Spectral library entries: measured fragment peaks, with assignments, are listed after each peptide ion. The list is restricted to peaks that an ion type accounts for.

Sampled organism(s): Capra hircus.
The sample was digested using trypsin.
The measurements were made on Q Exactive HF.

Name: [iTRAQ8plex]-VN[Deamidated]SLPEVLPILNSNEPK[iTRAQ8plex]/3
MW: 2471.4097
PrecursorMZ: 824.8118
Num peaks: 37
102.06 3 E immonium
183.15 65 int. LP-CO
199.11 8 int. PE-CO
202.08 9 int. NS
211.14 53 int. LP
227.10 38 int. PE
228.13 5 int. LN
244.09 3 int. NE
274.69 7 y2++
298.18 6 int. SLP
305.21 16 tag ion
324.23 11 int. LPI
326.17 16 int. PEV
376.28 6 a1
404.28 56 b1
451.31 23 y1
519.30 69 b2
548.37 100 y2
588.33 11 b3-H2O
606.34 34 b3
659.40 11 y3-H2O
677.41 4 y3
691.42 10 a4
701.41 16 b4-H2O
719.42 68 b4
791.45 6 y4
878.48 11 y5
917.52 7 a6
945.51 77 b6
992.53 11 y6
1016.59 8 a7
1026.58 5 b7-H2O
1044.58 51 b7
1105.60 6 y7
1129.68 4 a8
1157.67 27 b8
1315.74 5 y9
Confidence in the match: very high